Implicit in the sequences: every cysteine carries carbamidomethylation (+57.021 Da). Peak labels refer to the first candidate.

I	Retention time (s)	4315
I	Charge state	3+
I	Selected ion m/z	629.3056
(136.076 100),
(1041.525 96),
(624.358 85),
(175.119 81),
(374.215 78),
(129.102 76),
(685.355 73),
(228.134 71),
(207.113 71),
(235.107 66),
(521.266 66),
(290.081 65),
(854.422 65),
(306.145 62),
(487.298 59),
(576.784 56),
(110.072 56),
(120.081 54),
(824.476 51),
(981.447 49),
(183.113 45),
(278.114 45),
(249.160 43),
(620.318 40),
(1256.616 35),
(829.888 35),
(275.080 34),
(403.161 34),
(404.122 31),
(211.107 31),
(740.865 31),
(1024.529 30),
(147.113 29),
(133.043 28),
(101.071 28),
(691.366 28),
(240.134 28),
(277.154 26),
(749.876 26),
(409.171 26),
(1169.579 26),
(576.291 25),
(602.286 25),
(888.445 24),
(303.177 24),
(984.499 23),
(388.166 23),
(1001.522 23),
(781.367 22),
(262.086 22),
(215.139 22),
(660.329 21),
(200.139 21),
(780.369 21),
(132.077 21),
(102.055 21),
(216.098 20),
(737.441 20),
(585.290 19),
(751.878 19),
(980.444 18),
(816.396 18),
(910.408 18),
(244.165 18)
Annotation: 175.12: y1 | 303.18: y2 | 374.22: y3 | 487.30: y4 | 624.36: y5 | 737.44: y6 | 824.48: y7 | 984.50: y8 | 1041.53: y9 | 521.27: y9²⁺ | 1169.58: y10 | 585.29: y10²⁺ | 1256.62: y11 | 685.36: y12²⁺ | 749.88: y13²⁺ | 829.89: y14²⁺ | 228.13: b2 | 388.17: b3 | 576.29: y10-H2O²⁺ | 576.78: y10-NH3²⁺ | 740.87: y13-H2O²⁺ | 211.11: b2-NH3 | 200.14: a2 | 216.10: SQ internal | 262.09: CE-CO internal | 275.08: NC internal | 290.08: CE internal | 403.16: CEL internal | 404.12: NCE internal | 101.07: Q immonium | 102.06: E immonium | 110.07: H immonium | 133.04: C(cam) immonium
Best candidate: INCELSQGCSLHLAQR
Est. probability: 99%
Modified residues: only the fixed ones
Monoisotopic mass: 1884.8935 Da
Error: +0.8 ppm
Share of listed intensity explained: 55%
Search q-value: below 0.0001
From protein: Sortilin-related receptor (Sorl1, O88307)
Protein positions: 465-480
Order taken from the database: I1-N2

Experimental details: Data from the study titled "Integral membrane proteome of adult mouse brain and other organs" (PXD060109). The biological source of the sample is Mus musculus. Label-free quantitative proteomics of integral membrane fractions from brain and other organs of adult wild-type mice, used to compare the abundance of calcium transport systems (PMCA, NCX, SERCA) across tissues. There is one run per tissue. Recorded for this sample: genotype: wild type; material: spleen; extract: integral membrane fraction (carbonate-extracted); time: adult. Protein digestion was performed with trypsin.